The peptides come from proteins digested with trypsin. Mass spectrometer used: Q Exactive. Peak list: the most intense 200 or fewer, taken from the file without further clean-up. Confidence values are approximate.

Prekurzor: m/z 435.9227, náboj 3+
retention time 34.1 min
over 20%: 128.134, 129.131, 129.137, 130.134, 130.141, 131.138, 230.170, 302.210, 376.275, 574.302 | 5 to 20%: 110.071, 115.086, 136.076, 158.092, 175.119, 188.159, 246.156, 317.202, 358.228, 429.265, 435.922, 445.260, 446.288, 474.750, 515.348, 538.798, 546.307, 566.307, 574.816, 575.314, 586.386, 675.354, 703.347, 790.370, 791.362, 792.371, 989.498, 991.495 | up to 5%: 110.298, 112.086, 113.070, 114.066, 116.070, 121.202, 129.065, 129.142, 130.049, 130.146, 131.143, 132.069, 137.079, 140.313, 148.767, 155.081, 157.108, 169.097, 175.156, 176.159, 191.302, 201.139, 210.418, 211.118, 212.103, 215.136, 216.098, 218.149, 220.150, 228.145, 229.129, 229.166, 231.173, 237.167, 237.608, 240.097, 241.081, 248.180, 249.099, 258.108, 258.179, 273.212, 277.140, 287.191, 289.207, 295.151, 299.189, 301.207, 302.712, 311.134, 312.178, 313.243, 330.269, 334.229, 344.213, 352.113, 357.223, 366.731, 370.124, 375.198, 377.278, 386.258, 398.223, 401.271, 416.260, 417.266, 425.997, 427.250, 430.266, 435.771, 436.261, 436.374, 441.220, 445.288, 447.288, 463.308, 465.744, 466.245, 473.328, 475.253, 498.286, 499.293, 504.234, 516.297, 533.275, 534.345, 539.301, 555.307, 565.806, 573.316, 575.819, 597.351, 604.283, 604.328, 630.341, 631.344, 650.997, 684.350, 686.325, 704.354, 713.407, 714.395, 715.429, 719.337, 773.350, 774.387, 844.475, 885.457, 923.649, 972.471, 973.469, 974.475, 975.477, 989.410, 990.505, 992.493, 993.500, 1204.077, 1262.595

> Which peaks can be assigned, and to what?
y1	376.275
y3^2	302.210
y4^2	366.731
b1	317.202
b2	445.260
b3	574.302
b4	703.347
b5	774.387
b6^2	465.744
y2-NH3	515.348
y2-NH3^2	258.179
y3-NH3	586.386
y4-NH3	715.429
y5-NH3	844.475
b2-H2O	427.250
b4-NH3	686.325
a1	289.207
a2	417.266
a3	546.307
a4	675.354
parent^3	435.922
Imm-R-NH3	112.086
tag ion	230.170
reporter ion	128.134
reporter ion	129.131
reporter ion	129.137
reporter ion	129.142
reporter ion	130.134
reporter ion	130.141
reporter ion	130.146
reporter ion	131.138
reporter ion	131.143
tag ion 13C	231.173
y3^2 13C	302.712
y1 13C	377.278
parent^3 13C	436.261
b6^2 13C	466.245
b4 13C	704.354

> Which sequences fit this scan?
1) (tmt)-SQEEARK(tmt) 0.98

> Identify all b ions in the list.
b1, b2, b3, b4, b5 and b6.

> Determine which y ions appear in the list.
y1, y3 and y4.

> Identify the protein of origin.
Apoptotic chromatin condensation inducer in the nucleus (ACIN1, Q9UKV3), residues 343 to 349.

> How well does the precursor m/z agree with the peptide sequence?
The calculated m/z is 435.9224, so the error is +0.7 ppm.